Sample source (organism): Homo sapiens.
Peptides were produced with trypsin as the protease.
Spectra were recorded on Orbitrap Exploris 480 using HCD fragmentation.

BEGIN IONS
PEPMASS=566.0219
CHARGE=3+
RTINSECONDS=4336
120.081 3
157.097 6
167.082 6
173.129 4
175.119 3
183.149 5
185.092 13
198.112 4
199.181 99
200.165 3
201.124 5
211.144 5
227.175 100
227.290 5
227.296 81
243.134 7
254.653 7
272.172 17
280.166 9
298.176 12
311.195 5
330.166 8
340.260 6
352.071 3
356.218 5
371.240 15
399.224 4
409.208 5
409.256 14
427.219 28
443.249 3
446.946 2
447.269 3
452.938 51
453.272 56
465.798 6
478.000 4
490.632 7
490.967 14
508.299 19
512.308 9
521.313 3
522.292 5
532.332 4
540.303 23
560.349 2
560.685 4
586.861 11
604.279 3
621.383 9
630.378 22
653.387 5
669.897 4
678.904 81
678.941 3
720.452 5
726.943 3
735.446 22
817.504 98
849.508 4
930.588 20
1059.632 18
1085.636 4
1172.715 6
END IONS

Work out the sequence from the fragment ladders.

The precursor m/z of 566.0219 at charge 3+ translates to a neutral mass of 1695.044 Da.

The y series goes from the C-terminus, and its starting value is water plus a proton (19.018):
y1 175.119: +156.101 = R
y2 272.172: +97.053 = P
y3 371.240: +99.068 = V
y4 508.299: +137.059 = H
y5 621.383: +113.084 = L/I
y6 720.452: +99.069 = V
y7 817.504: +97.052 = P
y8 930.588: +113.084 = L/I
y9 1059.632: +129.044 = E
y10 1172.715: +113.083 = L/I
What is left from the last y ion to MH+: 523.34 = an unread stretch

We read the b series from the N-terminus, starting from a proton (1.007):
b2 227.175: +226.168 = possibly L/I + L/I
b3 340.260: +113.085 = L/I

The complement of y 1172.715 lies 184.08 from b 340.260: a gap that may be P + S (this step gives no order)

Together the steps give [gap 226.168]L[gap 184.08]LELPVLHVPR, with each open stretch written as its mass. L = Leu or Ile.

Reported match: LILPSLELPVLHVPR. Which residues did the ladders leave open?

226.168 Da is LI, whose residues add up to 226.168.
184.08 Da is PS, whose residues add up to 184.085.
Calculated mass 1695.045 Da; observed 1695.044 Da.

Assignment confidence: 99%
Peak identities: 157.097 is internal PS-CO, 167.082 is internal PS-H2O, 173.129 is internal SL-CO, 175.119 is y1, 183.149 is internal LP-CO, 185.092 is internal PS, 199.181 is a2, 201.124 is internal SL, 211.144 is internal LP, 227.175 is b2, 243.134 is internal LE, 254.653 is y4^2, 272.172 is y2, 280.166 is internal LPS-H2O, 298.176 is internal LPS, 311.195 is y5^2, 330.166 is internal SLE, 340.260 is b3, 356.218 is internal LEL, 371.240 is y3, 409.256 is y7^2, 427.219 is internal PSLE, 443.249 is internal SLEL, 447.269 is internal PVLH, 452.938 is y12^3, 453.272 is internal LELP, 465.798 is y8^2, 490.632 is y13^3, 508.299 is y4, 521.313 is y9-H2O^2, 540.303 is internal PSLEL, 560.349 is prec-NH3^3, 560.685 is prec-NH3^3 iso1, 586.861 is y10^2, 621.383 is y5, 630.378 is y11^2, 669.897 is y12-H2O^2, 678.904 is y12^2, 720.452 is y6, 735.446 is y13^2, 817.504 is y7, 930.588 is y8, 1059.632 is y9, 1172.715 is y10